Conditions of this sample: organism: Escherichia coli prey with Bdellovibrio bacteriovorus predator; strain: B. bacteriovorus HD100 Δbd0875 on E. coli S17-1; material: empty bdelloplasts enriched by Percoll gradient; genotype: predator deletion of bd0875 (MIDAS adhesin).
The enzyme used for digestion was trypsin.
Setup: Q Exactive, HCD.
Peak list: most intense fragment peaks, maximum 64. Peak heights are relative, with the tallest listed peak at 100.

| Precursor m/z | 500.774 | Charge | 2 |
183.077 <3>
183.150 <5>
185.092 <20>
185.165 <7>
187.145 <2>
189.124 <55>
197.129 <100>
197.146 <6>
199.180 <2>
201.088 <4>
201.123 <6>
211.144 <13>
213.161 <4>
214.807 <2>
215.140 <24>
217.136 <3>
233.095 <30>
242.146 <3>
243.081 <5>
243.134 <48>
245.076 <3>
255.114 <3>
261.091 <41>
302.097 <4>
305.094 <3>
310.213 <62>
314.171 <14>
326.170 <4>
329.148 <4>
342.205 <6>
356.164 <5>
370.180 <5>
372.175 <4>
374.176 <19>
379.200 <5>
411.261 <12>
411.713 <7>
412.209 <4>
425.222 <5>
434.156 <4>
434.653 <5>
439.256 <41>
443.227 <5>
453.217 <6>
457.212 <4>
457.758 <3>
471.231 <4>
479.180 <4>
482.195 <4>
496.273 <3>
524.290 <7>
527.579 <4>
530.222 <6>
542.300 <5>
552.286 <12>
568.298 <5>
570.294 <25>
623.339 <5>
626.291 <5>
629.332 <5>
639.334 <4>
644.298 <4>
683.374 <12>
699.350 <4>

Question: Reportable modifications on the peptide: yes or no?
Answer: No, none.

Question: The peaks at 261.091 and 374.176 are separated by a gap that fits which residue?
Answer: Subtraction gives 113.085, which matches the residue mass of leucine or isoleucine (L/I) (113.084).

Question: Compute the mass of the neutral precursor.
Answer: The expression (m/z − 1.00728) × 2 evaluates to 999.533 Da.

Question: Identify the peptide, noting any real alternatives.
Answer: EMLPVLEAV
Confidence in the match: 0.99

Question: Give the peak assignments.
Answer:
310.21,internal LPV
189.12,y2
439.26,internal PVLE
261.09,b2
233.10,a2
570.29,b5
374.18,b3
314.17,internal LEA
552.29,b5-18
683.37,b6
453.22,b4-18
342.21,internal VLE
356.16,b3-18
243.08,b2-18
542.30,a5
471.23,b4

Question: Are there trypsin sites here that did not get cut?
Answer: None.

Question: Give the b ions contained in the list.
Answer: b2, b3, b4, b5 and b6.

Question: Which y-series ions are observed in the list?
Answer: y2.

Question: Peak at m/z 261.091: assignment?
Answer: It is b2 at m/z 261.091: the first 2 residues (EM), charge 1+.